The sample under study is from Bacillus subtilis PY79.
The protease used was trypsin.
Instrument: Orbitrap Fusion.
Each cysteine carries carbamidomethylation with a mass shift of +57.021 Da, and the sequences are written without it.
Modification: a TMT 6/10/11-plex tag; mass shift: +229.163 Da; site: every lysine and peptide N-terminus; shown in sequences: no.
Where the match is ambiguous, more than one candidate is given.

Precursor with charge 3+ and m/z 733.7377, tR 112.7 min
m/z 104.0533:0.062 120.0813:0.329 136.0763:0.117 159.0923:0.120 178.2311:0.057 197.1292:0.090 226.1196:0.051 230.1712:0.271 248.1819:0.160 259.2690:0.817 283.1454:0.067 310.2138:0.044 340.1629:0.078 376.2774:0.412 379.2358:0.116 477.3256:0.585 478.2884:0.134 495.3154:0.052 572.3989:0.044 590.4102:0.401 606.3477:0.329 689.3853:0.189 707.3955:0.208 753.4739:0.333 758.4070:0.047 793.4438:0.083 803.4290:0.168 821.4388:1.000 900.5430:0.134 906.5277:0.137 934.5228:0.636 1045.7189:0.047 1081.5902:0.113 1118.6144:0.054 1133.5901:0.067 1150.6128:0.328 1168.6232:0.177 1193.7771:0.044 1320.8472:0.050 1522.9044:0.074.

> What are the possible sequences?
1) TFQTNIFSMFYLTK, probability 0.99

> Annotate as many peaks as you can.
imm(M) (104.0533) | imm(F) (120.0813) | imm(Y) (136.0763) | intact tag (230.1712) | y1 (376.2774) | y2 (477.3256) | b2 (478.2884) | y3-H2O (572.3989) | y3 (590.4102) | b3 (606.3477) | b4-H2O (689.3853) | b4 (707.3955) | y4 (753.4739) | a5 (793.4438) | b5-H2O (803.4290) | b5 (821.4388) | y5 (900.5430) | a6 (906.5277) | b6 (934.5228) | b7 (1081.5902) | y7 (1118.6144) | b8-H2O (1150.6128) | b8 (1168.6232)

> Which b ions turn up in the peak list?
b2, b3, b4, b5, b6, b7 and b8.

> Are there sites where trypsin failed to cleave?
No.